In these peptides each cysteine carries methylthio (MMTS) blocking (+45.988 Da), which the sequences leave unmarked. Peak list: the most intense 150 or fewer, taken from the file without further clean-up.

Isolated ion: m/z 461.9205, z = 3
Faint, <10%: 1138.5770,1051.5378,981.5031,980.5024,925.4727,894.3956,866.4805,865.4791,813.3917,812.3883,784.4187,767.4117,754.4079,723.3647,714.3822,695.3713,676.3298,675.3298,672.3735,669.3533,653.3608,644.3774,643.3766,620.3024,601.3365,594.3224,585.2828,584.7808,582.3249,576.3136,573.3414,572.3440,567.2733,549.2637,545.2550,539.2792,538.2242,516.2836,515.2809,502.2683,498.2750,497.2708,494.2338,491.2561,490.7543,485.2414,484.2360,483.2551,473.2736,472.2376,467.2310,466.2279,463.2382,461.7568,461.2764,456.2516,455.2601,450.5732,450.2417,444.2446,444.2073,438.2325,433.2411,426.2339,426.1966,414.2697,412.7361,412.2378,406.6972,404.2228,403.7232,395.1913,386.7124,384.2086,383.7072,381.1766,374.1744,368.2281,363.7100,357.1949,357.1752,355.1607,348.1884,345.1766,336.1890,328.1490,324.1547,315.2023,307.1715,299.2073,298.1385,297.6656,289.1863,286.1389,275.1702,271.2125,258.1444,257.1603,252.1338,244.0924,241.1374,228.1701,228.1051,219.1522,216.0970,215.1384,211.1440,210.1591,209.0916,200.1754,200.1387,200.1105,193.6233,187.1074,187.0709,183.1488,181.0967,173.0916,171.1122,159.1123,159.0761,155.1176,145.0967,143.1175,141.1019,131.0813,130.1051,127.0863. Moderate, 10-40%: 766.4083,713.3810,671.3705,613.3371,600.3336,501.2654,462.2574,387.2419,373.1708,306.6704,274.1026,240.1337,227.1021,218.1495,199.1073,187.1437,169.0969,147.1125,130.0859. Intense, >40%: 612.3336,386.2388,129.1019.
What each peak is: [(147.1125, "y1 +K"), (218.1495, "y2 +A"), (289.1863, "y3 +A"), (145.0967, "y3²⁺"), (515.2809, "y5 +EP"), (258.1444, "y5²⁺"), (612.3336, "y6 +P"), (306.6704, "y6²⁺"), (713.3810, "y7 +T"), (357.1949, "y7²⁺"), (784.4187, "y8 +A"), (228.1701, "b2 +KV"), (315.2023, "b3 +S"), (386.2388, "b4 +A"), (193.6233, "b4²⁺"), (501.2654, "b5 +D"), (600.3336, "b6 +V"), (671.3705, "b7 +A"), (336.1890, "b7²⁺"), (386.7124, "b8²⁺ +T"), (129.1019, "y1-H2O"), (130.0859, "y1-NH3"), (200.1387, "y2-H2O"), (497.2708, "y5-H2O"), (594.3224, "y6-H2O"), (297.6656, "y6-H2O²⁺"), (695.3713, "y7-H2O"), (348.1884, "y7-H2O²⁺"), (766.4083, "y8-H2O"), (383.7072, "y8-H2O²⁺"), (865.4791, "y9-H2O"), (433.2411, "y9-H2O²⁺"), (1051.5378, "y11-H2O"), (1138.5770, "y12-H2O"), (210.1591, "b2-H2O"), (211.1440, "b2-NH3"), (368.2281, "b4-H2O"), (483.2551, "b5-H2O"), (484.2360, "b5-NH3"), (582.3249, "b6-H2O"), (653.3608, "b7-H2O"), (754.4079, "b8-H2O"), (426.2339, "b9-H2O²⁺"), (980.5024, "b10-H2O"), (490.7543, "b10-H2O²⁺"), (539.2792, "b11-H2O²⁺"), (200.1754, "a2"), (473.2736, "a5"), (643.3766, "a7"), (131.0813, "internal-SA-CO"), (141.1019, "internal-PA-CO"), (143.1175, "internal-VA-CO"), (159.0761, "internal-SA"), (159.1123, "internal-VS-CO"), (169.0969, "internal-PA"), (171.1122, "internal-VA"), (173.0916, "internal-AT"), (181.0967, "internal-TP-H2O"), (187.0709, "internal-AD"), (187.1074, "internal-VS"), (199.1073, "internal-TP"), (209.0916, "internal-PE-H2O"), (227.1021, "internal-PE"), (240.1337, "internal-PAA"), (274.1026, "internal-SAD"), (286.1389, "internal-ADV"), (298.1385, "internal-EPA"), (324.1547, "internal-PEP"), (328.1490, "internal-TPE"), (357.1752, "internal-ADVA"), (373.1708, "internal-VSAD"), (395.1913, "internal-PEPA"), (466.2279, "internal-PEPAA"), (130.1051, "y1-H2O isotope"), (200.1105, "internal-TP isotope"), (219.1522, "y2 isotope"), (228.1051, "internal-PE isotope"), (241.1374, "internal-PAA isotope"), (307.1715, "y6²⁺ isotope"), (374.1744, "internal-VSAD isotope"), (384.2086, "y8-H2O²⁺ isotope"), (387.2419, "b4 isotope"), (467.2310, "internal-PEPAA isotope"), (485.2414, "b5-NH3 isotope"), (491.2561, "b10-H2O²⁺ isotope"), (498.2750, "y5-H2O isotope"), (502.2683, "b5 isotope"), (516.2836, "y5 isotope"), (601.3365, "b6 isotope"), (613.3371, "y6 isotope"), (644.3774, "a7 isotope"), (672.3735, "b7 isotope"), (714.3822, "y7 isotope"), (767.4117, "y8-H2O isotope"), (866.4805, "y9-H2O isotope"), (981.5031, "b10-H2O isotope")]
Best hit: KVSADVATPEPAAK (near certain)
PTMs: none
Calculated mass: 1382.7405 Da
Precursor error: -0.6 ppm
Matched intensity: 82%
Bond coverage: 11 of 13
Observed mass: 1382.740 Da

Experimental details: Species sampled: Marchantia polymorpha. Proteolysis was carried out with trypsin. For these measurements the instrument was Orbitrap Exploris 480 and fragmentation was done by HCD.